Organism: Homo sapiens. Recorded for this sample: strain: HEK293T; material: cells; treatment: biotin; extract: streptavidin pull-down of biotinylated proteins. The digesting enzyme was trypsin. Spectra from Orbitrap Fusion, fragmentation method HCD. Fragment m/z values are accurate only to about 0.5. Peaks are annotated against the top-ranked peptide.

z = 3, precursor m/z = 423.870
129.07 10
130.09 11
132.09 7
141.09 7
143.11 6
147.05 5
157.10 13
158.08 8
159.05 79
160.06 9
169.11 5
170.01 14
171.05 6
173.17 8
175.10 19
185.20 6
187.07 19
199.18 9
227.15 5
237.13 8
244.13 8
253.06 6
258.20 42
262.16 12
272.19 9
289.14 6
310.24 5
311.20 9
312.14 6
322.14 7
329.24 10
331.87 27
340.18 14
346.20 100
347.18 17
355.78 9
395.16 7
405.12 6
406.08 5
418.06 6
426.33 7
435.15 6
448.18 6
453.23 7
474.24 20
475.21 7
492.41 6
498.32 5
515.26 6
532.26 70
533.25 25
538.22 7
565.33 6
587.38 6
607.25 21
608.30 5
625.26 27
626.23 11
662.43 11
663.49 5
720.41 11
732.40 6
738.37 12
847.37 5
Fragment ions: 175.10 [y1 +R] | 289.14 [y2 +N] | 346.20 [y3 +G] | 532.26 [y4 +W] | 732.40 [y6 +SL] | 847.37 [y7 +N[+0.9840]] | 187.07 [b2 +DA] | 538.22 [b5 +VHN[+0.9840]] | 625.26 [b6 +S] | 738.37 [b7 +L] | 157.10 [y1-H2O] | 272.19 [y2-NH3] | 515.26 [y4-NH3] | 169.11 [b2-H2O] | 607.25 [b6-H2O] | 258.20 [a3] | 329.24 [y3-NH3 or y8^3] | 159.05 [immonium W] | 533.25 [y4 M+1] | 608.30 [b6-H2O M+1] | 626.23 [b6 M+1]
Best candidate: DAVHN[+0.9840]SLWGNR
Match probability: 95%
Modifications: deamidation on N5; Formula: C54H80N18O18; Calculated mass: 1268.5898 Da; Explained intensity: 58%; Backbone bonds with an ion: 8 of 10; Species: Homo sapiens; Residues whose order the peaks leave open: D1-A2, V3-H4